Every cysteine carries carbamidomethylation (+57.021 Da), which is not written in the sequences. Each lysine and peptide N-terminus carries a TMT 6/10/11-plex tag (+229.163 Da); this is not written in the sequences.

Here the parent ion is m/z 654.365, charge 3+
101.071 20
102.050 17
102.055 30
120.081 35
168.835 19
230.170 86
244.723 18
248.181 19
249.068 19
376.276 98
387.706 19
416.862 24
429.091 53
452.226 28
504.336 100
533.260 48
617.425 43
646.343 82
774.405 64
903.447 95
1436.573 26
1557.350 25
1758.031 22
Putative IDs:
1. DMGIQELAEQLQK - secure
Calculated mass: 1960.0705 Da | Backbone bonds with an ion: 7 of 12 | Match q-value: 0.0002 | Measured neutral mass: 1960.073 Da
What each peak is:
m/z 504.336: y2
m/z 376.276: y1
m/z 903.447: b6
m/z 230.170: intact tag
m/z 646.343: b4
m/z 774.405: b5
m/z 533.260: b3
m/z 617.425: y3
m/z 102.055: imm. E
m/z 101.071: imm. Q

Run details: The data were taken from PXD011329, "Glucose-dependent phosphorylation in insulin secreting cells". The sample originates from Rattus norvegicus. The study asks how glucose stimulation changes protein phosphorylation and kinase activity over time in insulin-secreting rat beta-cells. INS-1E cells were exposed to high glucose (16.7 mM) or kept at low glucose (2.5 mM) for 5, 30 and 60 min. Samples were TMT10plex-multiplexed, so each run holds several conditions, and both phospho-enriched and non-enriched fractions were analysed. The proteins had been digested by trypsin. MS/MS acquired on LTQ Orbitrap Elite.